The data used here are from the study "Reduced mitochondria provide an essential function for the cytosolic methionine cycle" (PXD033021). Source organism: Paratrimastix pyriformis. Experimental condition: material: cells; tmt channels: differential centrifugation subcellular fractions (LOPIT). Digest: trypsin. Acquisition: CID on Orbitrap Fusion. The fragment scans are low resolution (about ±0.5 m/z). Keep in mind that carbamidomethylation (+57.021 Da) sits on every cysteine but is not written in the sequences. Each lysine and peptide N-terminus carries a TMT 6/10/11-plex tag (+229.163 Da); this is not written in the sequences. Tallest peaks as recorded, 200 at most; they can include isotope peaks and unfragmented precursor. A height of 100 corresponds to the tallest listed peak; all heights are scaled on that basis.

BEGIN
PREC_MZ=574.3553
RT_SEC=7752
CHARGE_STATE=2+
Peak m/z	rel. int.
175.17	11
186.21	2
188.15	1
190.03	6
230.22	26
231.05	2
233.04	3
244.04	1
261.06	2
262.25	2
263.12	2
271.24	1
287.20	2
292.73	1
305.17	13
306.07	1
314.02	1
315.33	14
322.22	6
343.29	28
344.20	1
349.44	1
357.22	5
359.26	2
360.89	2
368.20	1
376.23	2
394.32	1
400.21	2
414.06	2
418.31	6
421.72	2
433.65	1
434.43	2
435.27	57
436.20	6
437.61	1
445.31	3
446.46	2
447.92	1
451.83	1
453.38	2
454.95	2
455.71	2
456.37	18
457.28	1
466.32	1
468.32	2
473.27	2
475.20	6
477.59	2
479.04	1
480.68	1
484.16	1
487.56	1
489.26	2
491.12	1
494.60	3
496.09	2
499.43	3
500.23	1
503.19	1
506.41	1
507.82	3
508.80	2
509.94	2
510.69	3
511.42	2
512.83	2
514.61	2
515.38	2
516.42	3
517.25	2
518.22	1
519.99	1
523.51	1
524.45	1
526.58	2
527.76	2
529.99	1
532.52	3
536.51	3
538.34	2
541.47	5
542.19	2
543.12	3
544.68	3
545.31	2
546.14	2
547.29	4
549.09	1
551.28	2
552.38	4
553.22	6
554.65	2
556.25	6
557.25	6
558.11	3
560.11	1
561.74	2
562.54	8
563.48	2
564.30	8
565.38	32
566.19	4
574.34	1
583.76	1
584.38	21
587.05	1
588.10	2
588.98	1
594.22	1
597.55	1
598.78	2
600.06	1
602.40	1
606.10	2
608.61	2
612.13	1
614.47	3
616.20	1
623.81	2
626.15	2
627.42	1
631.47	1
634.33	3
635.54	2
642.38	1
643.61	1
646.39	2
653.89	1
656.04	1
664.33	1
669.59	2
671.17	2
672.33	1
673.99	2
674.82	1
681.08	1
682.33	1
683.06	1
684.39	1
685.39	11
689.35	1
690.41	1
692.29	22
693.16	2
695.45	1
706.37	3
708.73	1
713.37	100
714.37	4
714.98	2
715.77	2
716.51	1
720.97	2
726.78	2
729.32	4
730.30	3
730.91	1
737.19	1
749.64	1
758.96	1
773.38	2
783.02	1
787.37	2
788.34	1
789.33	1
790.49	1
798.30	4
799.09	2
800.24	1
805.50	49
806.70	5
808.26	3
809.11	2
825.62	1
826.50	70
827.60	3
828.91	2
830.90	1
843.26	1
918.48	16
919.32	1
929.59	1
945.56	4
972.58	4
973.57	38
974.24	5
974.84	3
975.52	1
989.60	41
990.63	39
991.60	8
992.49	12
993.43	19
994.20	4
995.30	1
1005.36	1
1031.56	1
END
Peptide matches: {"LLQELFR": 0.99}
Modifications: only the fixed ones; Chemical formula: C51[13C]4H91N12[15N]O13; Calculated mass: 1146.6964 Da; Precursor error: -0.3 ppm; Intensity explained: 52%; Bond coverage: 6 of 6; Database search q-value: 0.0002; Species: Paratrimastix pyriformis; Precursor neutral mass: 1146.696 Da; Order not shown by the fragments: none
What each peak is:
713.37	b4
826.50	b5
435.27	y3
805.50	y6
973.57	b6
565.38	precursor-H2O++
343.29	b1
692.29	y5
584.38	b3
456.37	b2
315.33	a1
305.17	y2-NH3
685.39	a4
175.17	y1
564.30	y4
322.22	y2
436.20	y3 iso1
806.70	y6 iso1
714.37	b4 iso1
945.56	a6
547.29	y4-NH3
827.60	b5 iso1
693.16	y5 iso1
457.28	b2 iso1